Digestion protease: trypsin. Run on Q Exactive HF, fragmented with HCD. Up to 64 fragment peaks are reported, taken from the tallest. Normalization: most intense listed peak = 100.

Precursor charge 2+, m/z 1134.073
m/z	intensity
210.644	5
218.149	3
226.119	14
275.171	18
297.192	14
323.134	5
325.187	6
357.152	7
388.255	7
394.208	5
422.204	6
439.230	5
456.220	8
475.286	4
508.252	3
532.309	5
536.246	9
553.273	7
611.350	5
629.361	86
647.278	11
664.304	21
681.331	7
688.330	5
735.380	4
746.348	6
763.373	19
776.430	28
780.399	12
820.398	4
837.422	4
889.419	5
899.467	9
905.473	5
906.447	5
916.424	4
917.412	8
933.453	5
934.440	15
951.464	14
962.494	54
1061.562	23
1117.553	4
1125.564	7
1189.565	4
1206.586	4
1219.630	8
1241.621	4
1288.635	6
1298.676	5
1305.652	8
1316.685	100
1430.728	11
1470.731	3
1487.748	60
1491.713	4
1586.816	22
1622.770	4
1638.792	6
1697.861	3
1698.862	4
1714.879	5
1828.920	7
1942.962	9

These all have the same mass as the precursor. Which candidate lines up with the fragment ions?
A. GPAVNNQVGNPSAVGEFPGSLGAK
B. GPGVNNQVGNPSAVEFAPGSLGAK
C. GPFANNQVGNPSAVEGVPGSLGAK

Answer: A
Matching b and y ions: 30 for A, 7 for B and 7 for C.

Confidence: almost certain
Assigned peaks:
- y2, 218.149
- b3, 226.119
- y3, 275.171
- a4, 297.192
- b4, 325.187
- int(NNQ), 357.152
- y4, 388.255
- b5-NH3, 422.204
- b5, 439.230
- int(VNNQ), 456.220
- y5, 475.286
- y6, 532.309
- b6-NH3, 536.246
- b6, 553.273
- y7-H2O, 611.350
- y7, 629.361
- b7-NH3, 664.304
- b7, 681.331
- y16-H2O++, 735.380
- b8-NH3, 763.373
- y8, 776.430
- b8, 780.399
- b9-NH3, 820.398
- b9, 837.422
- y9, 905.473
- y19-NH3++, 906.447
- b10-H2O, 933.453
- b10-NH3, 934.440
- b10, 951.464
- y10, 962.494
- y11, 1061.562
- p-NH3++, 1125.564
- b13-NH3, 1189.565
- b13, 1206.586
- y13, 1219.630
- b14-NH3, 1288.635
- y14-H2O, 1298.676
- b14, 1305.652
- y14, 1316.685
- y15, 1430.728
- y16-NH3, 1470.731
- y16, 1487.748
- b16, 1491.713
- y17, 1586.816
- b17, 1638.792
- y18-NH3, 1697.861
- y18-NH3 isotope, 1698.862
- y18, 1714.879
- y19, 1828.920
- y20, 1942.962